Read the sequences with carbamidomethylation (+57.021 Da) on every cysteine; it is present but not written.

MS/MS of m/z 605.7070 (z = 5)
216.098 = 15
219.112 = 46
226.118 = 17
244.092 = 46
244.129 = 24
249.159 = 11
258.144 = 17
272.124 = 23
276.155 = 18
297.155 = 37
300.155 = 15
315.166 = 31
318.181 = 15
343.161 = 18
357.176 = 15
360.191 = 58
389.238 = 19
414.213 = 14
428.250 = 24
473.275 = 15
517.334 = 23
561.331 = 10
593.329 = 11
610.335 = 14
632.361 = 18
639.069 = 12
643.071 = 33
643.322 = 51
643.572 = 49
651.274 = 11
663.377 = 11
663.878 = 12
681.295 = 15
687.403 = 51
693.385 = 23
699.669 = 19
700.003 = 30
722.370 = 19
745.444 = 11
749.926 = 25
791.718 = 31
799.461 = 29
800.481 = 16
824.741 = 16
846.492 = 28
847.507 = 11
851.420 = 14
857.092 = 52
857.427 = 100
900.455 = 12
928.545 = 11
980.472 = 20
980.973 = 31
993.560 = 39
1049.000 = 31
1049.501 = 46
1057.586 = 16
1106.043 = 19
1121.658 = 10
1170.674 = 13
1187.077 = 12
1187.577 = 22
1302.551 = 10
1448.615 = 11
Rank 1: LADGVPVYIHCSEEEGFKFTIDKLEK
Assignment confidence: 0.99
Next best: none
PTMs: only the fixed ones; Calculated mass: 3023.4950 Da; Mass error: +1.2 ppm; Protein match: Aminotransferase (Cthe_0755, A3DDG1); Protein positions: 133-158; Species: Acetivibrio thermocellus; Observed mass: 3023.499 Da; Residues the ladder does not order: L1-D3, Y8-I9, S12-E15, G16-F17, E25-K26
Peak assignments: 244.09 (int(ADG)), 258.14 (y2-H2O), 272.12 (int(DGV)), 276.16 (y2), 300.16 (b3), 343.16 (int(ADGV)), 357.18 (b4), 360.19 (int(PVY)), 389.24 (y3), 414.21 (int(YIH)), 473.28 (int(PVYI)), 517.33 (y4), 561.33 (y9^2+), 610.34 (int(PVYIH)), 632.36 (y5), 663.38 (y11^2+), 663.88 (y11^2+ iso1), 699.67 (y17^3+), 700.00 (y17^3+ iso1), 745.44 (y6), 791.72 (y19^3+), 824.74 (y20^3+), 846.49 (y7), 857.09 (y21^3+), 857.43 (y21^3+ iso1), 900.46 (y15^2+), 980.47 (y16^2+), 980.97 (y16^2+ iso1), 993.56 (y8), 1049.00 (y17^2+), 1049.50 (y17^2+ iso1), 1121.66 (y9), 1187.08 (y19^2+), 1187.58 (y19^2+ iso1)

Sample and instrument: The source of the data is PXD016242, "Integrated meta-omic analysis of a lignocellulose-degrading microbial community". Sample details: organism: SEM1b microbial consortium (Ruminiclostridium thermocellum, Coprothermobacter proteolyticus, Methanothermobacter thermautotrophicus and others); material: cells from culture; medium: spruce cellulose medium; time: 13 h. Proteins were subjected to digestion with trypsin. Fragmentation was carried out by HCD, with Q Exactive as the instrument.